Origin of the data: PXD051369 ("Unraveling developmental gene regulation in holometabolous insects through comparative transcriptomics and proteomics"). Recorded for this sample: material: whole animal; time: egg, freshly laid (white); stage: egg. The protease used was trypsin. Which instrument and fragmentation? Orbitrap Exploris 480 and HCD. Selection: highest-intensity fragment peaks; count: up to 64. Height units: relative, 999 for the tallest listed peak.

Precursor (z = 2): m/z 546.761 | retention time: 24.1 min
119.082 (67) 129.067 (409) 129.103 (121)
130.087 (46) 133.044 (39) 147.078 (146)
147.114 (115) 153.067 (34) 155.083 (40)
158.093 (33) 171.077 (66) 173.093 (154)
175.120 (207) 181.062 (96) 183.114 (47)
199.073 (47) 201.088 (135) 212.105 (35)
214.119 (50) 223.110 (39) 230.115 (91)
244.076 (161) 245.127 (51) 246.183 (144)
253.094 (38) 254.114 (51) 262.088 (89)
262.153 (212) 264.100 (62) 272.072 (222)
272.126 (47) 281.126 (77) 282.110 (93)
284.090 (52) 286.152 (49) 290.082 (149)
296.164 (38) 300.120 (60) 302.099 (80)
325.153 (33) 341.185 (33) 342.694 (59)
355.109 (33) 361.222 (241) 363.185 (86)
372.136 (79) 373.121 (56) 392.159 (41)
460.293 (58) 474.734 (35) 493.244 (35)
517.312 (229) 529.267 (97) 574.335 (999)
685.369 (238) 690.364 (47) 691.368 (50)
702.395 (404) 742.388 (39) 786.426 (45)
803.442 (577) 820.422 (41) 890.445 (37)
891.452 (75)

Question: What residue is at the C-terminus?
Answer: Arginine, R.

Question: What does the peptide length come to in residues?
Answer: It has 10 residues.

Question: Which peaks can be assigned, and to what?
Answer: 175.12 is y1 +R; 262.15 is y2 +S; 361.22 is y3 +V; 460.29 is y4 +V; 517.31 is y5 +G; 574.34 is y6 +G; 702.40 is y7 +Q; 803.44 is y8 +T; 290.08 is b2 +EC[Carbamidomethyl]; 158.09 is y1-NH3; 245.13 is y2-NH3; 685.37 is y7-NH3; 342.69 is y7-H2O^2+; 272.07 is b2-H2O; 373.12 is b3-H2O; 262.09 is a2; 212.11 is internal TQ-H2O; 214.12 is internal GGV; 230.12 is internal TQ; 133.04 is C(cam) immonium

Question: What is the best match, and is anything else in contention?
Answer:
1) EC[Carbamidomethyl]TQGGVVSR | secure

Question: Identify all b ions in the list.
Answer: b2.

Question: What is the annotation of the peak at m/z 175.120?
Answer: m/z 175.120 is labelled y1, which refers to the last residue (R), charge 1+.

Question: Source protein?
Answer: CCHC-type domain-containing protein (692655, A0A8R2G7H9), residues 28 to 37.